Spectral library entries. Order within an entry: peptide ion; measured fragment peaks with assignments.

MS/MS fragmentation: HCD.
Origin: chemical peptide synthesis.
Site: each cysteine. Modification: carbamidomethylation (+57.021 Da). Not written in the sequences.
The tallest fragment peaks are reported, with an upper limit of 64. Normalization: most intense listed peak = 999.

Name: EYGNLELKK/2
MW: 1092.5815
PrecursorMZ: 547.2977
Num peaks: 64
127.050 102
129.102 653 y1-H2O
130.086 171 y1-NH3
136.076 614 imm. Y
147.113 247 y1
153.066 26
172.072 180 int. GN
200.139 34 int. NL-CO
202.086 102
215.139 39 int. LE-CO
220.096 79
221.092 28 int. YG
228.134 61 int. NL
240.134 92
242.186 228 int. LK
243.134 133 int. LE
247.108 999
257.161 34
257.197 85 y2-H2O
258.180 31 y2-NH3
265.118 897 a2
275.102 377 b2-H2O
275.208 342 y2
285.156 129 int. GNL
293.114 37 b2
304.129 32
332.124 33 b3-H2O
335.135 51 int. YGN
353.218 32 int. ELK-H2O
356.217 46 int. LEL
357.177 50 int. NLE
369.176 70
371.226 42 int. ELK
386.201 39
388.292 269 y3
392.734 32 y7-NH3(2+)
397.171 114
401.146 275
401.240 58 y7(2+)
414.198 172 int. GNLE
418.171 109
419.158 41
446.166 140 b4-H2O
447.156 42 b4-NH3
482.256 37
482.777 53 y8(2+)
499.329 109 y4-H2O
500.325 27
510.256 61
514.229 58
517.334 221 y4
527.280 62
529.782 26
538.293 62 precursor-H2O(2+)
559.251 190 b5-H2O
630.418 235 y5
640.404 23
671.266 40
673.399 25
727.437 44 y6-NH3
744.461 80 y6
784.459 124 y7-NH3
801.483 480 y7
964.548 40 y8
Match probability: 0.99

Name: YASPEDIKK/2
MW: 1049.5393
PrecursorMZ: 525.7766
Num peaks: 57
129.102 49 y1-H2O
130.087 23 y1-NH3
136.076 517 imm. Y
147.113 83 y1
157.097 12 int. SP-CO
159.076 29 int. AS
185.092 14 int. SP
185.165 10
207.113 703 a2
235.108 854 b2
242.187 13 int. IK
275.208 63 y2
277.118 21
294.143 12 a3
296.124 11
304.129 33 b3-H2O
322.140 314 b3
342.129 34 int. PED
356.206 18 y6-H2O(2+)
365.211 179 y6(2+)
388.292 81 y3
390.716 41
391.211 24
399.721 384 y7-H2O(2+)
408.727 750 y7(2+)
427.218 12
429.161 35 int. SPED
435.240 39 y8-H2O(2+)
444.245 84 y8(2+)
455.215 30 int. PEDI
469.240 11
495.249 13
503.321 53 y4
507.766 12
508.259 37
514.252 13
516.772 404 precursor-H2O(2+)
517.764 35
542.246 40
583.308 40 int. PEDIK
613.284 10
632.360 49 y5
645.250 15 b6-H2O
663.260 16 b6
670.342 34
688.351 13
711.406 17 y6-H2O
729.414 708 y6
758.334 15 b7-H2O
774.406 12
776.349 19 b7
798.436 41 y7-H2O
799.428 12 y7-NH3
816.446 999 y7
837.441 14
869.475 21 y8-H2O
887.484 247 y8
Match probability: 0.99

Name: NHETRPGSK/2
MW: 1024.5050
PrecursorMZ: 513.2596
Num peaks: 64
110.071 409 imm. H
112.086 51 imm. R-NH3
120.081 173
129.102 527 y1-H2O
130.086 107 y1-NH3
136.076 468
140.070 64
147.113 172 y1
166.062 62
174.054 65
175.119 234
179.093 59
207.087 137
218.055 58
224.115 125 a2
235.083 658 b2-NH3
235.107 79
249.160 377
252.109 586 b2
253.154 94
254.157 104
260.196 57
267.110 87 int. HE
277.154 154
364.124 74 b3-NH3
374.182 65
381.151 99 b3
387.199 72 int. ETR
388.221 203 y4
392.189 144
397.184 63
423.179 69
432.188 138
438.229 72
440.700 129
447.233 93 y8-H2O(2+)
449.212 77
452.223 118
456.238 454 y8(2+)
461.230 232
474.234 89
475.226 89
487.227 285
489.315 95
495.742 128
496.235 245
504.747 362 precursor-NH3(2+)
517.273 179
544.320 77 y5
612.421 66
619.364 62
621.372 55
627.358 52 y6-H2O
628.315 81
636.382 347
645.367 557 y6
646.323 203
732.430 52
749.466 387
756.397 163 y7-H2O
757.391 127 y7-NH3
774.410 999 y7
784.394 92
862.559 66
Match probability: 0.99